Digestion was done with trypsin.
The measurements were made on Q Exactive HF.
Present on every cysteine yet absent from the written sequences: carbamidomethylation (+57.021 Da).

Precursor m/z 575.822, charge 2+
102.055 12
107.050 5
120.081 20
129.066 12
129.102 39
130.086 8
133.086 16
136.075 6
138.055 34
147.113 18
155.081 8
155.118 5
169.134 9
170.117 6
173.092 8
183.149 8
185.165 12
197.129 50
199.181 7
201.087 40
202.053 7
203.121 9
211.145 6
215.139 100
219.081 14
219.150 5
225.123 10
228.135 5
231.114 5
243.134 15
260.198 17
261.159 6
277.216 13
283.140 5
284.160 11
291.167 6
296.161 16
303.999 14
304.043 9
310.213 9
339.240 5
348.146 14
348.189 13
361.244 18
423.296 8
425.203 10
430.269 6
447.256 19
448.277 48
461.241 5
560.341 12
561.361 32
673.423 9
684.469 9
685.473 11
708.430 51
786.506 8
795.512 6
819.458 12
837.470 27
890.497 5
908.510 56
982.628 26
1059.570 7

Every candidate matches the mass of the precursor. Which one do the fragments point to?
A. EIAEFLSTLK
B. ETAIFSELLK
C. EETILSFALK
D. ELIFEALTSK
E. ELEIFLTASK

EIAEFLSTLK (A). How many b and y ions match? 9 for A, 2 for B, 2 for C, 4 for D and 3 for E.

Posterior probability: 99%
Annotation:
* 215.139 = a2
* 908.510 = y8
* 708.430 = y6
* 448.277 = y4
* 201.087 = internal AE
* 129.102 = y1-H2O
* 561.361 = y5
* 837.470 = y7
* 120.081 = immonium F
* 147.113 = y1
* 361.244 = y3
* 260.198 = y2
* 296.161 = b3-H2O
* 243.134 = b2
* 819.458 = y7-H2O
* 102.055 = a1
* 425.203 = b4-H2O
* 225.123 = b2-H2O
* 173.092 = internal AE-CO
* 130.086 = y1-NH3
* 261.159 = internal FL
* 430.269 = y4-H2O
* 461.241 = internal IAEF
* 890.497 = y8-H2O
Another precursor seems to contribute: AM[Oxidation]ANPLKPVLLIVGGSK, charge 3, m/z 575.34; its peaks: b2 219.081, y3 291.167, y4 348.189, y5 447.256, y6 560.341, y7 673.423, y8 786.506, y10 982.628